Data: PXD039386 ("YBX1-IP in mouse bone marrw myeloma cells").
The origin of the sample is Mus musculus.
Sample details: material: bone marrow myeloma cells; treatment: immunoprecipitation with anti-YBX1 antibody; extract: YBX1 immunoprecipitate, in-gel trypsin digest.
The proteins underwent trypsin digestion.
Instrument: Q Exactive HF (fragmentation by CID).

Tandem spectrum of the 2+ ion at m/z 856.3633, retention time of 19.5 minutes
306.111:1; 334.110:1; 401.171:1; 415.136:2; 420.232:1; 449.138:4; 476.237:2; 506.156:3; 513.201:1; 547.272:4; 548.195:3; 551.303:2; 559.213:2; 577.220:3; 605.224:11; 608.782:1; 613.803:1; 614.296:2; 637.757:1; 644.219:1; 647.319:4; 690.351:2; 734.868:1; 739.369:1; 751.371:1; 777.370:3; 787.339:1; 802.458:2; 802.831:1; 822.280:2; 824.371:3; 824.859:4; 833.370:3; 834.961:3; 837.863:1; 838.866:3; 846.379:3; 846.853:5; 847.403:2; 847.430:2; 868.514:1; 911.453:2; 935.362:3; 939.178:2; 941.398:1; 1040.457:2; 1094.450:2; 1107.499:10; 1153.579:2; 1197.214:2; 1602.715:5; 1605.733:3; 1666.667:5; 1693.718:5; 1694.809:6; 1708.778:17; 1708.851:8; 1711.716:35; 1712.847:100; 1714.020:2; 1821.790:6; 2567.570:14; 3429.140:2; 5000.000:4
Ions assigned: 476.24 [y4]; 547.27 [y5]; 777.37 [y7]; 1107.50 [y10]; 334.11 [b2]; 449.14 [b3]; 506.16 [b4]; 605.22 [b5]; 822.28 [b7]; 935.36 [b8]; 306.11 [a2]; 1711.72 [prec]
Possible identities:
1. (cam)-M(ox)EDGVGC(cam)LETAEEAK	0.35